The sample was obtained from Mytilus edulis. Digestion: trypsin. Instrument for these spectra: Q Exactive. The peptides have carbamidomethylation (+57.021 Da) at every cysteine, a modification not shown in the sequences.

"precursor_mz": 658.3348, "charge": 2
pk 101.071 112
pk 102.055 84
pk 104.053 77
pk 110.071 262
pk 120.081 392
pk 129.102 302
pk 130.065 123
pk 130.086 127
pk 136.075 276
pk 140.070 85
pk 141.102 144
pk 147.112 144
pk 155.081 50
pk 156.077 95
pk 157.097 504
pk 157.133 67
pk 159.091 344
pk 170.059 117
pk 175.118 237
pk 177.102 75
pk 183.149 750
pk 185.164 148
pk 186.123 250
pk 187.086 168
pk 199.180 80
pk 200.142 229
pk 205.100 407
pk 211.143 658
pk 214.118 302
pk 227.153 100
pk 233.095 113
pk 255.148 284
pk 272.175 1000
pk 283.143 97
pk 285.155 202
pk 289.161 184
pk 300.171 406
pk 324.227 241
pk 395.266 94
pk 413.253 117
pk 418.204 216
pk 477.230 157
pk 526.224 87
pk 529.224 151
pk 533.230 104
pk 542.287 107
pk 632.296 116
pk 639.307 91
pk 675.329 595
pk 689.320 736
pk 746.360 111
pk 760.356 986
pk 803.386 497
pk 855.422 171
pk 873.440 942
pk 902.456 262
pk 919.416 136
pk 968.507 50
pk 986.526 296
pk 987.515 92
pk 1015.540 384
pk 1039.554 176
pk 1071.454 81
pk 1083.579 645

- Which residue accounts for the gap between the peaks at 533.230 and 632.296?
  The peaks are 99.066 apart, matching valine (V) with residue mass 99.068.

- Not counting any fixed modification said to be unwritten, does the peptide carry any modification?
  No, none.

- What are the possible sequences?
  TMPLLAGVDENR
Posterior probability: 99%

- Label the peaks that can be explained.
  102.06 E immonium, 104.05 M immonium, 175.12 y1+, 205.10 a2+, 233.10 b2+, 289.16 y2+, 324.23 int PLL, 395.27 int PLLA, 418.20 y3+, 533.23 y4+, 542.29 y10++, 632.30 y5+, 689.32 y6+, 760.36 y7+, 855.42 y8-H2O+, 873.44 y8+, 968.51 y9-H2O+, 986.53 y9+, 1083.58 y10+

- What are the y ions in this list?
  y1, y2, y3, y4, y5, y6, y7, y8, y9 and y10.

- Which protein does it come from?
  Phosphodiesterase (MEDL_56174, A0A8S3UDW2), residues 771 to 782 (shared; other genes: 1).